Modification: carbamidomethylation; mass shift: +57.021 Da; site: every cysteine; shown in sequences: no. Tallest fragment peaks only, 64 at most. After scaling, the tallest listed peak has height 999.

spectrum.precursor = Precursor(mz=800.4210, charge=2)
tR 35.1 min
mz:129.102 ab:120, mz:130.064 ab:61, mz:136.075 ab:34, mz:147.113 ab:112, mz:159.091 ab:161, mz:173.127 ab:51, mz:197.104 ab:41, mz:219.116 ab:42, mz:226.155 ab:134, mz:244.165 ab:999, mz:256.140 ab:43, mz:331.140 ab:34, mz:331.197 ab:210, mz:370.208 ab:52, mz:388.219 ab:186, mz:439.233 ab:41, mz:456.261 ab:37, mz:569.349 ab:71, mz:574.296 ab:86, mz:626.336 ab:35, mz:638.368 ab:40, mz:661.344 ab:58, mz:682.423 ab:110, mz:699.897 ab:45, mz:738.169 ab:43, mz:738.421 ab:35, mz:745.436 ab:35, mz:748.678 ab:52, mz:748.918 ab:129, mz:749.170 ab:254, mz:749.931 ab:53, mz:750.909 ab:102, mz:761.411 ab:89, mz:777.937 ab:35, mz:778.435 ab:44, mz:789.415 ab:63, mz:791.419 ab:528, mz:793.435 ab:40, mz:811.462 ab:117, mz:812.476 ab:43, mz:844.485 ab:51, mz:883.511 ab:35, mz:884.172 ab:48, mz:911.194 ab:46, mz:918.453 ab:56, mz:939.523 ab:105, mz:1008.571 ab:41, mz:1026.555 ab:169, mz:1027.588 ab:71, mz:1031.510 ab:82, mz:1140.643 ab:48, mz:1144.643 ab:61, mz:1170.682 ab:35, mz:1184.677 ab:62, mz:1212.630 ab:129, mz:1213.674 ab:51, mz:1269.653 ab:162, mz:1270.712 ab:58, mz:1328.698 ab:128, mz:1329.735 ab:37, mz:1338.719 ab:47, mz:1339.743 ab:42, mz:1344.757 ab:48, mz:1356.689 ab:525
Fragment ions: 147.113 y1 +K; 244.165 y2 +P; 331.197 y3 +S; 388.219 y4 +G; 574.296 y5 +W; 1031.510 y9; 750.909 y13²⁺; 256.140 b2 +[Acetyl]-GR; 682.423 b6; 811.462 b7 +E; 939.523 b8 +Q; 1026.555 b9 +S; 1212.630 b10 +W; 1269.653 b11 +G; 1356.689 b12 +S; 129.102 y1-H2O; 226.155 y2-H2O; 370.208 y4-H2O; 439.233 b4-NH3; 1328.698 a12; 791.419 p-H2O²⁺; 331.140 SWG internal; 159.091 immonium W
Plausible peptides:
1) [Acetyl]-GRTVIIEQSWGSPK (confidence 90%)
Modified residues: acetylation on the N-terminus; Calculated monoisotopic mass: 1598.8417 Da; Mass error: -8.9 ppm; Protein: 60 kDa heat shock protein, mitochondrial (HSPD1, P10809); Position in protein: 59-72; Species: Homo sapiens; Measured neutral mass: 1598.827 Da; Residues the ladder does not order: T3-I5

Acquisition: Sample origin: Homo sapiens. Cleaved with trypsin. The fragments were produced by HCD.